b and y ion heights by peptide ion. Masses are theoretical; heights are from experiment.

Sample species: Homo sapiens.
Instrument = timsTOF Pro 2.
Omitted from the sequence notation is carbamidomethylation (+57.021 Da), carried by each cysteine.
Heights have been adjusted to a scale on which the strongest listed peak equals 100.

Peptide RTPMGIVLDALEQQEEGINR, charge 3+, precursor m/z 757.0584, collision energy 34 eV
  mz: 486.2493, int: 100 <b4>
  mz: 527.7893, int: 85 <b10²⁺>
  mz: 588.3100, int: 84 <y5>
  mz: 551.7598, int: 77 <y9²⁺>
  mz: 459.2674, int: 74 <y4>
  mz: 656.3549, int: 73 <b6>
  mz: 973.4697, int: 72 <y8>
  mz: 841.4326, int: 67 <b15²⁺>
  mz: 289.1619, int: 66 <y2>
  mz: 755.4233, int: 65 <b7>
  mz: 845.4112, int: 65 <y7>
  mz: 378.2153, int: 63 <b7²⁺>
  mz: 717.3526, int: 62 <y6>
  mz: 402.2459, int: 59 <y3>
  mz: 584.3314, int: 56 <b11²⁺>
  mz: 757.8759, int: 55 <y13²⁺>
  mz: 1054.5714, int: 53 <b10>
  mz: 648.8527, int: 52 <b12²⁺>
  mz: 1401.6605, int: 51 <y12>
  mz: 712.8820, int: 51 <b13²⁺>
  mz: 492.2708, int: 50 <b9²⁺>
  mz: 487.2385, int: 49 <y8²⁺>
  mz: 1102.5123, int: 48 <y9>
  mz: 776.9113, int: 47 <b14²⁺>
  mz: 434.7573, int: 46 <b8²⁺>
  mz: 868.5073, int: 45 <b8>
  mz: 643.8204, int: 41 <y11²⁺>
  mz: 701.3339, int: 41 <y12²⁺>
  mz: 543.2708, int: 40 <b5>
  mz: 934.4645, int: 38 <b17²⁺>
  mz: 1167.6554, int: 37 <b11>
  mz: 1286.6335, int: 22 <y11>
  mz: 905.9539, int: 21 <b16²⁺>
  mz: 983.5342, int: 18 <b9>
  mz: 1296.6980, int: 14 <b12>
  mz: 1215.5964, int: 13 <y10>
  mz: 1424.7566, int: 13 <b13>
  mz: 1514.7445, int: 12 <y13>
  mz: 608.3018, int: 7 <y10²⁺>
  mz: 863.9521, int: 5 <y15²⁺>

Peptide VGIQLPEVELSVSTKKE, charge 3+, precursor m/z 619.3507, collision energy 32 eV
  mz: 673.3641, int: 100 <y12²⁺>
  mz: 389.7189, int: 63 <y7²⁺>
  mz: 778.4305, int: 57 <y7>
  mz: 891.5146, int: 52 <y8>
  mz: 878.9882, int: 48 <y16²⁺>
  mz: 560.3164, int: 46 <y10²⁺>
  mz: 592.3301, int: 46 <y5>
  mz: 729.9061, int: 38 <y13²⁺>
  mz: 510.7822, int: 34 <y9²⁺>
  mz: 793.9354, int: 32 <y14²⁺>
  mz: 276.1554, int: 32 <y2>
  mz: 404.2504, int: 31 <y3>
  mz: 836.4876, int: 31 <b8>
  mz: 1020.5572, int: 30 <y9>
  mz: 398.2398, int: 30 <b4>
  mz: 737.4192, int: 30 <b7>
  mz: 1345.7209, int: 29 <y12>
  mz: 965.5302, int: 28 <b9>
  mz: 1458.8051, int: 27 <y13>
  mz: 270.1812, int: 27 <b3>
  mz: 1248.6682, int: 27 <y11>
  mz: 505.2980, int: 20 <y4>
  mz: 511.3239, int: 19 <b5>
  mz: 1119.6256, int: 18 <y10>
  mz: 850.4775, int: 9 <y15²⁺>
  mz: 446.2609, int: 5 <y8²⁺>
  mz: 691.3985, int: 4 <y6>

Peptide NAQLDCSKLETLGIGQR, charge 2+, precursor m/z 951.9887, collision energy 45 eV
  mz: 1030.4987, int: 100 <b9>
  mz: 473.2831, int: 77 <y4>
  mz: 314.1459, int: 61 <b3>
  mz: 530.3045, int: 59 <y5>
  mz: 744.4363, int: 54 <y7>
  mz: 917.4146, int: 54 <b8>
  mz: 643.3886, int: 53 <y6>
  mz: 427.2299, int: 51 <b4>
  mz: 1361.7206, int: 44 <y12>
  mz: 1543.7784, int: 40 <b14>
  mz: 702.2875, int: 34 <b6>
  mz: 986.5629, int: 34 <y9>
  mz: 873.4789, int: 32 <y8>
  mz: 360.1990, int: 30 <y3>
  mz: 1476.7476, int: 28 <y13>
  mz: 542.2569, int: 7 <b5>

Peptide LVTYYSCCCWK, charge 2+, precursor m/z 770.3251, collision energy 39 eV
  mz: 1063.3794, int: 100 <y7>
  mz: 813.2841, int: 52 <y5>
  mz: 900.3161, int: 40 <y6>
  mz: 1327.4905, int: 18 <y9>
  mz: 1226.4427, int: 16 <y8>

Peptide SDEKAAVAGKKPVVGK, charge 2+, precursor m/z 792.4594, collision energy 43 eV
  mz: 303.2027, int: 100 <y3>
  mz: 499.3239, int: 80 <y5>
  mz: 1085.5950, int: 80 <b11>
  mz: 812.5353, int: 78 <y8>
  mz: 460.2038, int: 72 <b4>
  mz: 883.5724, int: 67 <y9>
  mz: 602.2780, int: 65 <b6>
  mz: 957.5000, int: 62 <b10>
  mz: 531.2409, int: 60 <b5>
  mz: 982.6408, int: 56 <y10>
  mz: 701.3464, int: 54 <b7>
  mz: 1281.7162, int: 53 <b13>
  mz: 1124.7150, int: 50 <y12>
  mz: 627.4188, int: 39 <y6>
  mz: 772.3835, int: 26 <b8>
  mz: 1053.6779, int: 20 <y11>
  mz: 1437.8060, int: 11 <b15>

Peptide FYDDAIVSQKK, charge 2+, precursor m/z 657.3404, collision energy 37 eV
  mz: 773.4880, int: 100 <y7>
  mz: 589.3668, int: 99 <y5>
  mz: 1003.5419, int: 75 <y9>
  mz: 426.1660, int: 69 <b3>
  mz: 403.2664, int: 61 <y3>
  mz: 311.1390, int: 60 <b2>
  mz: 725.3141, int: 56 <b6>
  mz: 888.5149, int: 56 <y8>
  mz: 824.3825, int: 55 <b7>
  mz: 702.4509, int: 52 <y6>
  mz: 1166.6052, int: 50 <y10>
  mz: 490.2984, int: 44 <y4>
  mz: 612.2300, int: 40 <b5>
  mz: 541.1929, int: 30 <b4>
  mz: 1039.4731, int: 23 <b9>

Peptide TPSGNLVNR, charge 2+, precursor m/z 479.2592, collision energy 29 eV
  mz: 759.4108, int: 100 <y7>
  mz: 672.3787, int: 52 <y6>
  mz: 388.2303, int: 33 <y3>
  mz: 289.1619, int: 22 <y2>
  mz: 343.1612, int: 19 <b4>
  mz: 856.4636, int: 18 <y8>
  mz: 570.2882, int: 17 <b6>
  mz: 286.1397, int: 14 <b3>
  mz: 615.3573, int: 13 <y5>
  mz: 501.3144, int: 13 <y4>
  mz: 783.3995, int: 11 <b8>
  mz: 457.2041, int: 10 <b5>

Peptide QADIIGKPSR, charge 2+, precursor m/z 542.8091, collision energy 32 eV
  mz: 544.3202, int: 100 <y5>
  mz: 657.4042, int: 76 <y6>
  mz: 315.1299, int: 52 <b3>
  mz: 885.5153, int: 49 <y8>
  mz: 359.2037, int: 31 <y3>
  mz: 770.4883, int: 27 <y7>
  mz: 487.2987, int: 26 <y4>
  mz: 910.4993, int: 23 <b9>
  mz: 428.2140, int: 23 <b4>
  mz: 598.3195, int: 21 <b6>
  mz: 956.5524, int: 20 <y9>
  mz: 541.2980, int: 17 <b5>
  mz: 726.4145, int: 3 <b7>

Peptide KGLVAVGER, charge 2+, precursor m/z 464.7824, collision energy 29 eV
  mz: 754.4457, int: 100 <b8>
  mz: 800.4625, int: 88 <y8>
  mz: 630.3569, int: 67 <y6>
  mz: 398.2762, int: 66 <b4>
  mz: 460.2514, int: 56 <y4>
  mz: 531.2885, int: 52 <y5>
  mz: 568.3817, int: 50 <b6>
  mz: 625.4032, int: 45 <b7>
  mz: 743.4410, int: 41 <y7>

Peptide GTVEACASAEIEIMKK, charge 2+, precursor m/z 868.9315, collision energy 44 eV
  mz: 890.5016, int: 100 <y7>
  mz: 406.2483, int: 96 <y3>
  mz: 761.4590, int: 85 <y6>
  mz: 1119.6078, int: 81 <y10>
  mz: 275.2078, int: 74 <y2>
  mz: 519.3323, int: 65 <y4>
  mz: 1048.5707, int: 60 <y9>
  mz: 458.2245, int: 56 <b5>
  mz: 387.1874, int: 53 <b4>
  mz: 961.5387, int: 53 <y8>
  mz: 689.2923, int: 52 <b7>
  mz: 618.2552, int: 51 <b6>
  mz: 1350.6755, int: 45 <y12>
  mz: 776.3243, int: 40 <b8>
  mz: 847.3615, int: 40 <b9>
  mz: 648.3749, int: 38 <y5>
  mz: 976.4041, int: 37 <b10>
  mz: 1279.6384, int: 12 <y11>

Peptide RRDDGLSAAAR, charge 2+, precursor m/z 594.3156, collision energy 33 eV
  mz: 760.3948, int: 100 <y8>
  mz: 428.2365, int: 96 <b3>
  mz: 875.4218, int: 67 <y9>
  mz: 645.3679, int: 65 <y7>
  mz: 1013.5123, int: 64 <b10>
  mz: 313.2095, int: 60 <b2>
  mz: 543.2634, int: 49 <b4>

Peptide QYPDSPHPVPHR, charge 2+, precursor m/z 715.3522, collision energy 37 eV
  mz: 1021.4738, int: 100 <b9>
  mz: 1138.5752, int: 78 <y10>
  mz: 922.4053, int: 64 <b8>
  mz: 742.4107, int: 53 <y6>
  mz: 409.2306, int: 44 <y3>
  mz: 926.4955, int: 40 <y8>
  mz: 839.4635, int: 39 <y7>
  mz: 1118.5265, int: 36 <b10>
  mz: 605.3518, int: 35 <y5>
  mz: 508.2990, int: 7 <y4>

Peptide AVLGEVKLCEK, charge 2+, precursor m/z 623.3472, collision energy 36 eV
  mz: 962.4976, int: 100 <y8>
  mz: 776.4335, int: 68 <y6>
  mz: 549.2701, int: 61 <y4>
  mz: 905.4761, int: 47 <y7>
  mz: 1075.5817, int: 45 <y9>
  mz: 436.1860, int: 39 <y3>
  mz: 677.3651, int: 39 <y5>
  mz: 810.5084, int: 30 <b8>
  mz: 276.1554, int: 30 <y2>
  mz: 341.2183, int: 22 <b4>
  mz: 284.1969, int: 22 <b3>
  mz: 1174.6500, int: 13 <y10>
  mz: 970.5390, int: 12 <b9>
  mz: 470.2609, int: 12 <b5>
  mz: 569.3293, int: 9 <b6>
  mz: 697.4243, int: 9 <b7>
  mz: 1099.5817, int: 8 <b10>